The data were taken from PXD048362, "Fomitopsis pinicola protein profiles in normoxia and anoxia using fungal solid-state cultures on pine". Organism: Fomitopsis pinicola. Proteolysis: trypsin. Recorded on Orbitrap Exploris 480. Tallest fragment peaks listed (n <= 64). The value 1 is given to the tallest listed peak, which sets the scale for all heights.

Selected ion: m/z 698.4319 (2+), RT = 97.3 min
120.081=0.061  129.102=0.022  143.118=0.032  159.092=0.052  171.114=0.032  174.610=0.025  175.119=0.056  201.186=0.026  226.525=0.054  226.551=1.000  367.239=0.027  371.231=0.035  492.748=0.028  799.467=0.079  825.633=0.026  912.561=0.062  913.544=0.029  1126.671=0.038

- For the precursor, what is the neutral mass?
  Multiplying (m/z − 1.00728) by 2 gives a neutral mass of 1394.849 Da.

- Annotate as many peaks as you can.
  175.119 y1 +R, 799.467 y7, 912.561 y8 +L, 1126.671 y10 +TL, 171.114 b2 +GL, 371.231 b4 +VT, 143.118 a2

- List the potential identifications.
  GLVTLLDISPVLR
Posterior probability: 0.99

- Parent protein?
  F-box domain-containing protein (FOMPIDRAFT_110689, S8FFH0, Fomitopsis schrenkii), residues 367 to 379.

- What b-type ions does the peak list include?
  b2 and b4.

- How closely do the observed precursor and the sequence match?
  Error -0.3 ppm vs. calculated m/z 698.4321.

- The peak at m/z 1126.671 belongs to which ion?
  The signal at m/z 1126.671 corresponds to y10, namely the last 10 residues (TLLDISPVLR), charge 1+.